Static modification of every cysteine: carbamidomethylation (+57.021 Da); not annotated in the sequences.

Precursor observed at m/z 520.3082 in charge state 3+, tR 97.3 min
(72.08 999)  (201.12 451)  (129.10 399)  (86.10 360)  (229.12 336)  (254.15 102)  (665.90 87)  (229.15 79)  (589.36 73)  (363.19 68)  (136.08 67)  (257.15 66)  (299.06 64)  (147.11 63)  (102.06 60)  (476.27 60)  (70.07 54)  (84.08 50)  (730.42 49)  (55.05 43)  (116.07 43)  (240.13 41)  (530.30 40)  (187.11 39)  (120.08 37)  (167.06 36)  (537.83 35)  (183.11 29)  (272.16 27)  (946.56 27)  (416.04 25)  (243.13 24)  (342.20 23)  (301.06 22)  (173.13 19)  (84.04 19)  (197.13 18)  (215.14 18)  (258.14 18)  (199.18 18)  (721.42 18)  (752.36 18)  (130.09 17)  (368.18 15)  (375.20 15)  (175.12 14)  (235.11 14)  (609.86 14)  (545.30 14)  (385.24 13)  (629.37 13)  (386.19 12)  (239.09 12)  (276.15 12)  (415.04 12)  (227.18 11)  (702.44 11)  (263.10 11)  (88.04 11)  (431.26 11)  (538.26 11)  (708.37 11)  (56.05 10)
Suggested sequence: SLAQKTLAALNLTSK
Confidence: good, 90%
Chemical formula: C68H123N19O22
Precursor error: -4.0 ppm
Intensity explained: 35%
Bonds covered: 4 of 14
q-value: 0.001
Organism: Cryptococcus neoformans
Measured neutral mass: 1557.903 Da
Order not fixed by the main ion series: S1-L2, Q4-T6, L7-S14
Fragment annotation:
84.04 → imm. Q-17
84.08 → imm. K-17
86.10 → imm. L/I
129.10 → y1-18
130.09 → y1-17
147.11 → y1
173.13 → a2
183.11 → b2-18
201.12 → b2
254.15 → b3-18
272.16 → b3
629.37 → b6

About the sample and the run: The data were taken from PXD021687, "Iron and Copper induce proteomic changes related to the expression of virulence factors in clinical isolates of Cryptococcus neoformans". Organism(s): Cryptococcus neoformans VNI. The study asks how combined iron and copper exposure changes the cytoplasmic proteome of two clinical isolates of Cryptococcus neoformans var. grubii VNI with high and low pathogenicity. Each isolate was grown in minimal medium with or without 50 µM iron plus 500 µM copper, in four biological replicates, and the conditions were compared by label-free quantitative proteomics. Digestion: trypsin. Recorded on Q Exactive HF.